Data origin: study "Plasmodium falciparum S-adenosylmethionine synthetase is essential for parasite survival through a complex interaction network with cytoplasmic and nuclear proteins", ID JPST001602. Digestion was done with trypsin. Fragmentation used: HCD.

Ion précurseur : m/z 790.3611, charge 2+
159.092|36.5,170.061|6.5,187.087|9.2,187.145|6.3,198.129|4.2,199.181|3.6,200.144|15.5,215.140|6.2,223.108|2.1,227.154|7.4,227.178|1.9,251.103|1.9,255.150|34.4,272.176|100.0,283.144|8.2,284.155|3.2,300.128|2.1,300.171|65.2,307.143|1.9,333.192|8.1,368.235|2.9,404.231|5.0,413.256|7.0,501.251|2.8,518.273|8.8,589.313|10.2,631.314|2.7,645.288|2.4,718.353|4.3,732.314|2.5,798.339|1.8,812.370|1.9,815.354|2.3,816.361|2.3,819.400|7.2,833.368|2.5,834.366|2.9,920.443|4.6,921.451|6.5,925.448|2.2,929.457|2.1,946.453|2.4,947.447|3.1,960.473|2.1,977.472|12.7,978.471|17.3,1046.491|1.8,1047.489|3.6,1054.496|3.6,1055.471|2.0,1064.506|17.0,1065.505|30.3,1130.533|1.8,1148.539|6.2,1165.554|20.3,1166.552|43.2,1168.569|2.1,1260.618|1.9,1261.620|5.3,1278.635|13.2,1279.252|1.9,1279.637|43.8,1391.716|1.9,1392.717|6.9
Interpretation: YSFQEIDNYLC[Carbamidomethyl]K
Match confidence: 0.90
Mods: carbamidomethylation on C11; Chemical formula: C71H102N16O23S; Calculated monoisotopic mass: 1578.7024 Da; Matched intensity: 2%; Bond coverage: 5 of 11; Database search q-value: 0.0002
Marked peaks: [(307.143, "y2"), (812.370, "y6"), (925.448, "y7"), (1054.496, "y8"), (251.103, "b2"), (223.108, "a2")]